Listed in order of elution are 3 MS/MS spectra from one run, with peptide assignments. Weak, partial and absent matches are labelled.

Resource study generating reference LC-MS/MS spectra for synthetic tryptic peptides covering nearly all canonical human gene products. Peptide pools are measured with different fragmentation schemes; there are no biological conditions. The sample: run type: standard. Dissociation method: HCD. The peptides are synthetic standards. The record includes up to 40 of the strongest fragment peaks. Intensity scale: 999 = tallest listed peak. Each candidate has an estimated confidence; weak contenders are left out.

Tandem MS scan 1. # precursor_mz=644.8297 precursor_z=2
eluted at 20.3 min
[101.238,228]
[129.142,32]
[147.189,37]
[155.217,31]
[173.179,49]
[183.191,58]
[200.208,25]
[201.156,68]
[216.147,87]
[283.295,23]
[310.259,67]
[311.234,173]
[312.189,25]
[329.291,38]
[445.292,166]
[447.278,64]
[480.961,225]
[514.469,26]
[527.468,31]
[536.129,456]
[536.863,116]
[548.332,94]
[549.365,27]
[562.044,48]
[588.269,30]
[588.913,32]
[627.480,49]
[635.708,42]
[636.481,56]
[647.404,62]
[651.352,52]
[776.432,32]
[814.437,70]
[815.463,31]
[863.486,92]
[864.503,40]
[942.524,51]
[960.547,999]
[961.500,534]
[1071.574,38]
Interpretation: LSQPSEVTHYK, possible
Neutral mass: 1287.645 Da
Annotated peaks: none

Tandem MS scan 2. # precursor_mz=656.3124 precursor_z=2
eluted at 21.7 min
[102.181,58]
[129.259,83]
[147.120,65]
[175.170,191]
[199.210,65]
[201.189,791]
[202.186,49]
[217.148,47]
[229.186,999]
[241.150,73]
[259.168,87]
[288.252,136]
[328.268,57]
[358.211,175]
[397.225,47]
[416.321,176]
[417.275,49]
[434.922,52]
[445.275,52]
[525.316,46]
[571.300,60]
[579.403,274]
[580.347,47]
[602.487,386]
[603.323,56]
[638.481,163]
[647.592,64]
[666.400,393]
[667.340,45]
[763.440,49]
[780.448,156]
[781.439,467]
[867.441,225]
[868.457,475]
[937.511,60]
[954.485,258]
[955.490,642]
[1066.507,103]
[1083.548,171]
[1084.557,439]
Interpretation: VEESSNSYQIR, possible
Neutral mass: 1310.610 Da
Annotated peaks: 867.441 = y7

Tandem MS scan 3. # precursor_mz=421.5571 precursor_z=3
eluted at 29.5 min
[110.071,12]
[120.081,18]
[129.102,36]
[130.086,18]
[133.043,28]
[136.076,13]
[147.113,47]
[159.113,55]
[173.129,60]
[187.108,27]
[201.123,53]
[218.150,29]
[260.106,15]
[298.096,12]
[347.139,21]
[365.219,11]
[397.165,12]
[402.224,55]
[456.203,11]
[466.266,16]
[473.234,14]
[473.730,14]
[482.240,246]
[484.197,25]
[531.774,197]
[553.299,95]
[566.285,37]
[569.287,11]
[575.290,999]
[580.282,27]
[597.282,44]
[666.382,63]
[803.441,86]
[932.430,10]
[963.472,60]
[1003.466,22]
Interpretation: ISVC(cam)HISTFAK, confident
Neutral mass: 1261.649 Da
Residues whose order the peaks leave open: none
Annotated peaks: 110.071 = Imm-H, 120.081 = Imm-F, 129.102 = y1-H2O, 130.086 = y1-NH3, 133.043 = Imm-C(cam), 147.113 = y1, 159.113 = SV-CO internal, 173.129 = a2, 187.108 = SV internal, 201.123 = b2, 218.150 = y2, 260.106 = VC(cam) internal, 298.096 = C(cam)H internal, 347.139 = SVC(cam) internal, 365.219 = y3, 397.165 = VC(cam)H internal, 402.224 = y7++, 466.266 = y4, 473.234 = y8-H2O++, 473.730 = y8-NH3++, 482.240 = y8++, 484.197 = SVC(cam)H internal, 531.774 = y9++, 553.299 = y5, 566.285 = y10-H2O++, 569.287 = a5, 575.290 = y10++, 597.282 = b5, 666.382 = y6, 803.441 = y7, 963.472 = y8